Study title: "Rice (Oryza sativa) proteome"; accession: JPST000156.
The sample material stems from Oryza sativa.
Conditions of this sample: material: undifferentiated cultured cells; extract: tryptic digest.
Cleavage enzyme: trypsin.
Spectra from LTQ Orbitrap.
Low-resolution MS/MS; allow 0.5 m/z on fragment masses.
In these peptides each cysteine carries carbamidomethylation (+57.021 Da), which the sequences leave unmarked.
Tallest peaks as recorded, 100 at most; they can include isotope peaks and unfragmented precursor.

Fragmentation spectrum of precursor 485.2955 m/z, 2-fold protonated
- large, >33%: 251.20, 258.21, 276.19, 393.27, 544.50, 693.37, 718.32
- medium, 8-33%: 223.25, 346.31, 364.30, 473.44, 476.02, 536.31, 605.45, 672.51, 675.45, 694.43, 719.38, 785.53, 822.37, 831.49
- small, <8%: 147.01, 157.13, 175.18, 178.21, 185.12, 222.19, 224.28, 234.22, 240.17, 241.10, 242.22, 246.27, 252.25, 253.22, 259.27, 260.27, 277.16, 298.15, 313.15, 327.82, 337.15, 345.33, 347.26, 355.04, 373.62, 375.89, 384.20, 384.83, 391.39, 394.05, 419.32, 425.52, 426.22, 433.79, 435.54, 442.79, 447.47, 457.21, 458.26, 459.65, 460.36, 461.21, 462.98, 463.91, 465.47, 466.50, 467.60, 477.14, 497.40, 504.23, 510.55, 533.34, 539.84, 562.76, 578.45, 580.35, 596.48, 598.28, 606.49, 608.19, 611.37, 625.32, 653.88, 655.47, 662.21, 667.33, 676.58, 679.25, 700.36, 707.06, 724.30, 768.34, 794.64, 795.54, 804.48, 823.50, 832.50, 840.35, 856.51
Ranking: {"LALQAQVAR": "firm, 99%"}
Mods: none; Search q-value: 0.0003; Precursor neutral mass: 968.576 Da; Order taken from the database: L1-A2
Ion assignments: 175.18: y1; 246.27: y2; 345.33: y3; 473.44: y4; 544.50: y5; 672.51: y6; 785.53: y7; 393.27: y7^2+; 185.12: b2; 497.40: b5; 795.54: b8; 655.47: y6-NH3; 476.02: p-H2O^2+